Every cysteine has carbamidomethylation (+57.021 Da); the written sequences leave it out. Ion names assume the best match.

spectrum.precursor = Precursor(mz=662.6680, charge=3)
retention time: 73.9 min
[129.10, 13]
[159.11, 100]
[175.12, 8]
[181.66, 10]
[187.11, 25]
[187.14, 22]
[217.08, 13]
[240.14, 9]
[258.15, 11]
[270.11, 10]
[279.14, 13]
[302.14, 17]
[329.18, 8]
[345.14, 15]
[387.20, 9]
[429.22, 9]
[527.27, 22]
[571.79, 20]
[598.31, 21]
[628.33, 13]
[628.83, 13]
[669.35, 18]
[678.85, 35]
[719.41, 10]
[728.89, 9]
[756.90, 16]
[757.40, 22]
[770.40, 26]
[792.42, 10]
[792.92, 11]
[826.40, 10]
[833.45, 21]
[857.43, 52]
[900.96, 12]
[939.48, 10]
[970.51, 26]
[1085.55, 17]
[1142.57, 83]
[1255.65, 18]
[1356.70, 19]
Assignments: y1 +R 175.12; y4 +HTN 527.27; y5 +A 598.31; y6 +A 669.35; y7 +T 770.40; y8 +S 857.43; y8(2+) 429.22; y9 +L 970.51; y10 +D 1085.55; y11 +G 1142.57; y11(2+) 571.79; y12 +I 1255.65; y12(2+) 628.33; y13 +T 1356.70; y13(2+) 678.85; y15(2+) +GV 756.90; y16(2+) +A 792.42; b2 +SV 187.11; b3 +D 302.14; a2 159.11; internal DT 217.08; internal GVT-H2O 240.14; internal GVT 258.15; internal TAGV 329.18; internal DTAG 345.14; y12(2+)+i 628.83; y15(2+)+i 757.40; y16(2+)+i 792.92
Peptide: SVDTAGVTIGDLSTAAHTNR 99%
Modified residues: none | Explained intensity: 81% | Cleavages seen: 15 of 19 | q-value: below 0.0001 | Organism: Mycobacterium tuberculosis | Neutral mass: 1984.982 Da

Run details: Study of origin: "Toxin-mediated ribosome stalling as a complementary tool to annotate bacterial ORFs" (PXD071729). The analysed material came from Mycobacterium tuberculosis H37Rv. Proteins were proteolysed with trypsin. Recorded on Orbitrap Eclipse.